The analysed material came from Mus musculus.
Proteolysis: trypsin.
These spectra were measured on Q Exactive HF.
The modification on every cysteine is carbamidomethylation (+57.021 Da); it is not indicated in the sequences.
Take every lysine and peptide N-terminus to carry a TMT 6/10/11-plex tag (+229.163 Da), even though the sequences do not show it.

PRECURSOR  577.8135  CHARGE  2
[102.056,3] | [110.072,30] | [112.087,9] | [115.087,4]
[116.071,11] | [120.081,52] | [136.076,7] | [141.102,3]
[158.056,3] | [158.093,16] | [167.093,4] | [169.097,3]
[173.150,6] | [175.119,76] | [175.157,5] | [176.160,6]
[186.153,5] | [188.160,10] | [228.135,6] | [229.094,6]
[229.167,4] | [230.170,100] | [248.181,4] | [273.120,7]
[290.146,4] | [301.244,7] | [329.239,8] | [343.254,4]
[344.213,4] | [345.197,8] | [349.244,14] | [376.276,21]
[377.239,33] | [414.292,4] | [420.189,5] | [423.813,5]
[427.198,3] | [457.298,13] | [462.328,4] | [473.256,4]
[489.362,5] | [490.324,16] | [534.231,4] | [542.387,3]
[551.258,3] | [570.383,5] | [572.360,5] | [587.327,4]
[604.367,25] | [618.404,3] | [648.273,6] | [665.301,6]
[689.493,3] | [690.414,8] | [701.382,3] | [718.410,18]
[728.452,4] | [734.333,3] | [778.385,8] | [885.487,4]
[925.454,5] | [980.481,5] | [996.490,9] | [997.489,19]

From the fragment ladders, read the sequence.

With m/z 577.8135 and charge 2+, the precursor has a neutral mass of 1153.612 Da.

y series, read from the C-terminus, beginning at water plus a proton (19.018):
y1 175.119: +156.101 = R
y2 290.146: +115.027 = D
y4 551.258: +261.112 = possibly F + N (order not shown)
y5 665.301: +114.043 = N
y6 778.385: +113.084 = L/I
The gap from the last y ion to the whole peptide (MH+) is 376.23, which corresponds to F with the terminal +229.16

b series read N-terminus first; origin at a proton (1.007):
b1 377.239: +376.232 = F with the terminal +229.16
b2 490.324: +113.085 = L/I
b3 604.367: +114.043 = N
b4 718.410: +114.043 = N
(MH+ - H2O) less the final b ion: 418.20 = an unread stretch

Joining the ladders at b 718.410 and y 290.146: 147.07 = F

Spectrum assigned to FLNNFDR (calc. 1153.608 Da). The steps do not tell L from I, so the letters chosen there are not shown by the ladders.

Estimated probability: 99%
Fragment ions: 175.119 (y1), 290.146 (y2), 551.258 (y4), 665.301 (y5), 778.385 (y6), 377.239 (b1), 490.324 (b2), 604.367 (b3), 718.410 (b4), 158.093 (y1-NH3), 273.120 (y2-NH3), 420.189 (y3-NH3), 534.231 (y4-NH3), 648.273 (y5-NH3), 701.382 (b4-NH3), 349.244 (a1), 462.328 (a2), 690.414 (a4), 228.135 (int LN), 229.094 (int NN), 112.087 (imm. R-NH3), 120.081 (imm. F), 230.170 (intact tag)